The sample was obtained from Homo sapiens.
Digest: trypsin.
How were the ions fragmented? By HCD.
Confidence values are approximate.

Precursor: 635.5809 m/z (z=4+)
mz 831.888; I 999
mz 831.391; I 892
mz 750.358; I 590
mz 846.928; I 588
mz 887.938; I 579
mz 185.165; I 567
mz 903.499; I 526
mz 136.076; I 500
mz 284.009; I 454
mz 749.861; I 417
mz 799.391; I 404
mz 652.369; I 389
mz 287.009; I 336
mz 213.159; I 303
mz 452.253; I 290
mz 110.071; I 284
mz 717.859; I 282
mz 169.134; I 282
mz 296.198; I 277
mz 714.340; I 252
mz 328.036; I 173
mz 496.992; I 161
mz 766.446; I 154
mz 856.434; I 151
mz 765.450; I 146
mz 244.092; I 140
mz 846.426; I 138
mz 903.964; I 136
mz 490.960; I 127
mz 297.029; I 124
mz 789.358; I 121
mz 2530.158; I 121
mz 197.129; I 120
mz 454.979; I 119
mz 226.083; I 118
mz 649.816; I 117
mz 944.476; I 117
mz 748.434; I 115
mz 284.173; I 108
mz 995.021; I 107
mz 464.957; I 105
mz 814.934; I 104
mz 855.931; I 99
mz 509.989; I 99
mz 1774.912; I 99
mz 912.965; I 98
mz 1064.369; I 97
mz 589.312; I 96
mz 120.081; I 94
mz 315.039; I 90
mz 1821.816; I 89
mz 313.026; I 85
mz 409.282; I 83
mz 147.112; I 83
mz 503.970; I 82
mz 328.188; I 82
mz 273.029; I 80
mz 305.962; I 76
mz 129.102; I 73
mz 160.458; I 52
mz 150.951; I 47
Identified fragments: y14++ 13C (831.888), y14++ (831.391), y13++ 13C (750.358), y15++ (887.938), imm. Y (136.076), y13++ (749.861), y14-CH4SO++ (799.391), b6 (652.369), imm. H (110.071), y13-CH4SO++ (717.859), int PVV (296.198), y12++ (714.340), y15-CH4SO++ 13C (856.434), b7 (765.450), b2 (244.092), b2-H2O (226.083), y11++ (649.816), y16++ (944.476), b7-NH3 (748.434), y2 (284.173), y15-CH4SO++ (855.931), y5 (589.312), imm. F (120.081), int LPVV (409.282), y1 (147.112), y1-H2O (129.102)
Candidate sequences:
* ENLPVVILYAEM(+15.99)GTRTFSAFHK | strong, 90%
Mass error: +0.2 ppm
Protein match: UDP-glucose:glycoprotein glucosyltransferase 2 (UGGT2, Q9NYU1)
Protein positions: 179-200
Organism: Homo sapiens
Precursor neutral mass: 2538.294 Da
Residues the ladder does not order: E1-N2, L3-V6, M12-F17, S18-F20